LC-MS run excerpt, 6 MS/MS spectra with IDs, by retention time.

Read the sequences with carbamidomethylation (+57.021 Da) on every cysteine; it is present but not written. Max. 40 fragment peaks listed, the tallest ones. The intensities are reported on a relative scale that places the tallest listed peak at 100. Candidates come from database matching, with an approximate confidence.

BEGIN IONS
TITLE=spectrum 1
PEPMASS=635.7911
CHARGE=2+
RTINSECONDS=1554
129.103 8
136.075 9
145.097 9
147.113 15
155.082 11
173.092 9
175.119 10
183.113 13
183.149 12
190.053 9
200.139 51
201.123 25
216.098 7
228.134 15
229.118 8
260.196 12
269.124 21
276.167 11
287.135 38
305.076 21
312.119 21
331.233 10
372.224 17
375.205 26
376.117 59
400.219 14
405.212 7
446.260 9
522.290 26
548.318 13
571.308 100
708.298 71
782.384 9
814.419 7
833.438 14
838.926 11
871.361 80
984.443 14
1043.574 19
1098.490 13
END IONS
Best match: ATNLYGMDETR, probability 0.99
Identified fragments: 175.119 -> y1; 276.167 -> y2; 405.212 -> y3; 708.298 -> y6; 871.361 -> y7; 984.443 -> y8; 1098.490 -> y9; 173.092 -> b2; 287.135 -> b3; 400.219 -> b4; 155.082 -> b2-H2O; 269.124 -> b3-H2O; 145.097 -> a2; 372.224 -> a4; 376.117 -> int. MDE; 136.075 -> Imm-Y

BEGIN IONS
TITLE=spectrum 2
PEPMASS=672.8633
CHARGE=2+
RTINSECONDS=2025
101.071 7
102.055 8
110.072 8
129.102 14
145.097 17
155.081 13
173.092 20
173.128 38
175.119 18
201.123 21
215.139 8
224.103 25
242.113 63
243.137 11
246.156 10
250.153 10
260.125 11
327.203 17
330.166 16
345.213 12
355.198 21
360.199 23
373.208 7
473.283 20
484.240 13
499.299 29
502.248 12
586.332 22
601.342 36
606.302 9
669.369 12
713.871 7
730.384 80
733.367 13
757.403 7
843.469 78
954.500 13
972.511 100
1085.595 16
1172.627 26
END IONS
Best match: ATSIEIEQLNAR, probability 0.90
Identified fragments: 175.119 -> y1; 246.156 -> y2; 360.199 -> y3; 473.283 -> y4; 601.342 -> y5; 730.384 -> y6; 843.469 -> y7; 972.511 -> y8; 1085.595 -> y9; 1172.627 -> y10; 173.092 -> b2; 260.125 -> b3; 373.208 -> b4; 502.248 -> b5; 954.500 -> y8-H2O; 155.081 -> b2-H2O; 242.113 -> b3-H2O; 355.198 -> b4-H2O; 484.240 -> b5-H2O; 145.097 -> a2; 345.213 -> a4; 173.128 -> int. SI-CO; 201.123 -> int. SI; 330.166 -> int. SIE; 101.071 -> Imm-Q; 102.055 -> Imm-E

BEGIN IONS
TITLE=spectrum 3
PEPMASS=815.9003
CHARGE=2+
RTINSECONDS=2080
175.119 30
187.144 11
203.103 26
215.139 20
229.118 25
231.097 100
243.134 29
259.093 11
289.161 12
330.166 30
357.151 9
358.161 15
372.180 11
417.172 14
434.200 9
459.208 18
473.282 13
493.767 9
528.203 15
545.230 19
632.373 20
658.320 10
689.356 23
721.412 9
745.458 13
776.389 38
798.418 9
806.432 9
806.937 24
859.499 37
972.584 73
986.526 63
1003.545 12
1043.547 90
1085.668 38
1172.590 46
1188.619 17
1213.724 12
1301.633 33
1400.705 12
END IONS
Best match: TEVEEGPLSSEALNR, probability 0.99
Identified fragments: 175.119 -> y1; 289.161 -> y2; 473.282 -> y4; 689.356 -> y6; 776.389 -> y7; 986.526 -> y9; 493.767 -> y9^2; 1043.547 -> y10; 1172.590 -> y11; 1301.633 -> y12; 1400.705 -> y13; 231.097 -> b2; 330.166 -> b3; 459.208 -> b4; 203.103 -> a2; 229.118 -> int. EV; 259.093 -> int. EE; 358.161 -> int. EVE

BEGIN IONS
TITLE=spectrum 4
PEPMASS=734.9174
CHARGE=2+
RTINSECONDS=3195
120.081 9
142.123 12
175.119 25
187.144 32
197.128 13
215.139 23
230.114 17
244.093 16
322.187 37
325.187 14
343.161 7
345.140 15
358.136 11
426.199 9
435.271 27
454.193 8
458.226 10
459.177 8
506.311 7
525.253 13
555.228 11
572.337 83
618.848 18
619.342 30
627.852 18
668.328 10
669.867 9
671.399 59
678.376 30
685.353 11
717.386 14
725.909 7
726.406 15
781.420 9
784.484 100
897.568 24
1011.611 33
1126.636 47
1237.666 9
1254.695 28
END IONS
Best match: ITQDNILVHIFR, probability 0.99
Identified fragments: 175.119 -> y1; 322.187 -> y2; 435.271 -> y3; 671.399 -> y5; 784.484 -> y6; 897.568 -> y7; 1011.611 -> y8; 506.311 -> y8^2; 1126.636 -> y9; 1254.695 -> y10; 627.852 -> y10^2; 678.376 -> y11^2; 215.139 -> b2; 458.226 -> b4; 685.353 -> b6; 1237.666 -> y10-NH3; 618.848 -> y10-H2O^2; 619.342 -> y10-NH3^2; 669.867 -> y11-NH3^2; 197.128 -> b2-H2O; 325.187 -> b3-H2O; 668.328 -> b6-NH3; 187.144 -> a2; 725.909 -> p-H2O^2; 726.406 -> p-NH3^2; 230.114 -> int. TQ; 244.093 -> int. QD; 343.161 -> int. DNI; 345.140 -> int. TQD; 358.136 -> int. QDN; 120.081 -> Imm-F

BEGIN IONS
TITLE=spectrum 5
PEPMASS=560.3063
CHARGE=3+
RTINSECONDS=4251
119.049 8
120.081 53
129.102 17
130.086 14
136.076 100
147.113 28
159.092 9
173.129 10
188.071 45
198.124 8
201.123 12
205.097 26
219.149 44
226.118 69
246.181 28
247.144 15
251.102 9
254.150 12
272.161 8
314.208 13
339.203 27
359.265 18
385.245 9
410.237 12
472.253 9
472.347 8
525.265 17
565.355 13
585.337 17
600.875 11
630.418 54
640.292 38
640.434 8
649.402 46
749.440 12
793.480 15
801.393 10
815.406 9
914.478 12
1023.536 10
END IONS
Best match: VFPQLADDYASIIVK, probability 0.99
Identified fragments: 147.113 -> y1; 246.181 -> y2; 359.265 -> y3; 472.347 -> y4; 630.418 -> y6; 793.480 -> y7; 1023.536 -> y9; 247.144 -> b2; 472.253 -> b4; 585.337 -> b5; 129.102 -> y1-H2O; 130.086 -> y1-NH3; 219.149 -> a2; 173.129 -> int. SI-CO; 198.124 -> int. PQ-CO; 201.123 -> int. SI; 226.118 -> int. PQ; 254.150 -> int. ASI-H2O; 272.161 -> int. ASI; 314.208 -> int. SII; 339.203 -> int. PQL; 385.245 -> int. ASII; 410.237 -> int. PQLA; 525.265 -> int. PQLAD; 640.292 -> int. PQLADD; 120.081 -> Imm-F; 136.076 -> Imm-Y

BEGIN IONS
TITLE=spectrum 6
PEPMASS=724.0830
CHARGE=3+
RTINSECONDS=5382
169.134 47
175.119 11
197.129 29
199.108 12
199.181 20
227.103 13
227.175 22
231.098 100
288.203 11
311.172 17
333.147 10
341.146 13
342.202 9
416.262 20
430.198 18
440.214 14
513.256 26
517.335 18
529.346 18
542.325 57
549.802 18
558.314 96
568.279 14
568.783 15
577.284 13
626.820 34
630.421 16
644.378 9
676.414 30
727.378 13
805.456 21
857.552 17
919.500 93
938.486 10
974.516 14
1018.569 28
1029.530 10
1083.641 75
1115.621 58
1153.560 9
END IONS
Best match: LLVGGFGLCGIPENLISGLLK, probability 0.90
Identified fragments: 517.335 -> y5; 630.421 -> y6; 857.552 -> y8; 1083.641 -> y10; 542.325 -> y10^2; 227.175 -> b2; 644.378 -> b7; 974.516 -> b10; 199.181 -> a2; 341.146 -> int. PEN

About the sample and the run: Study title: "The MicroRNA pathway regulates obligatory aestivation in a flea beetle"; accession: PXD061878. This one is from Psylliodes chrysocephalus. The study asks whether the microRNA pathway regulates obligatory summer dormancy (aestivation) in the cabbage stem flea beetle. Female adults fed dsRNA against Dicer-1 and Drosha, or control dsRNA against GFP, were sampled before aestivation (5 days) and during aestivation (15 days), with controls also at 30 days. Whole-body proteomes were compared by label-free quantification. Sample details: material: whole body, adult females (pool of 4). Digestion protease: trypsin. Measured on Q Exactive (HCD).